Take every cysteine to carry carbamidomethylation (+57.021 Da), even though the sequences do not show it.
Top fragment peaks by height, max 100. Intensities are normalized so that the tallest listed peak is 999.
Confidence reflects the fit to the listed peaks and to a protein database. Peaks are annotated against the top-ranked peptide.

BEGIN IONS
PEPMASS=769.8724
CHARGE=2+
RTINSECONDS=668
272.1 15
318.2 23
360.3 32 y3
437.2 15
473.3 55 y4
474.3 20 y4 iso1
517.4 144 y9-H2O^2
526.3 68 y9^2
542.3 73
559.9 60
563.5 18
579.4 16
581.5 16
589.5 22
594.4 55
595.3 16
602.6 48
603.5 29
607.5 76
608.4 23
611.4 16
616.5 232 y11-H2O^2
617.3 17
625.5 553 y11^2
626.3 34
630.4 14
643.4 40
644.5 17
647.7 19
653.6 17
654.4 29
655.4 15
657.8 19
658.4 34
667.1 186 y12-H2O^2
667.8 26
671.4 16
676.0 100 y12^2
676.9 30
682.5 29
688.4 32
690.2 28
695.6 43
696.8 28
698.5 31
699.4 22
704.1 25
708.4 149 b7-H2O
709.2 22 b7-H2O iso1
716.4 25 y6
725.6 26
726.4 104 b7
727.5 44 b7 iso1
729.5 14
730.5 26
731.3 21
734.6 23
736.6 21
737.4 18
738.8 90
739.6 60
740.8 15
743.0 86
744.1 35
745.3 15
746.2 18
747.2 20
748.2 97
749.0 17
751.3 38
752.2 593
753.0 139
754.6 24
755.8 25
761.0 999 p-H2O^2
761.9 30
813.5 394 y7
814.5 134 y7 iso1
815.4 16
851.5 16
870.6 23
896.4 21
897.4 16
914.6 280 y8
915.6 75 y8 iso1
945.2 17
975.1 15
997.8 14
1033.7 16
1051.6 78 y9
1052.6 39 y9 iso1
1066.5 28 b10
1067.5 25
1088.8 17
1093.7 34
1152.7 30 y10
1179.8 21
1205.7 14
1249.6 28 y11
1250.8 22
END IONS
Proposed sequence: MGTPTHTPNELANR (very strong, 99%)
Formula: C63H103N21O22S
Monoisotopic mass: 1537.7307 Da
Mass error: -0.3 ppm
Intensity explained: 57%
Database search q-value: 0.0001
Protein: Uncharacterized protein (Tb11.02.2250, Q385V2)
Position in protein: 1448-1461
Taxon: Trypanosoma brucei
Order not fixed by the main ion series: M1-G2, N9-E10, A12-R14

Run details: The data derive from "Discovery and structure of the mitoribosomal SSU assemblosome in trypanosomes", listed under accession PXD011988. The sample analysed here came from Trypanosoma brucei brucei TREU927. Affinity-purified small subunit assembly intermediate of the Trypanosoma brucei mitochondrial ribosome was analysed by LC-MS/MS to inventory mitoribosomal proteins and maturation factors. The inventory supported a cryo-EM structure. No comparison groups are designed. Sample details: strain: TREU927; material: affinity-purified mitoribosomal small subunit assembly intermediate. The protein sample was treated with trypsin for digestion. The mass spectrometer was LTQ Orbitrap Elite. Fragments were measured at unit resolution, so match them within 0.5 m/z.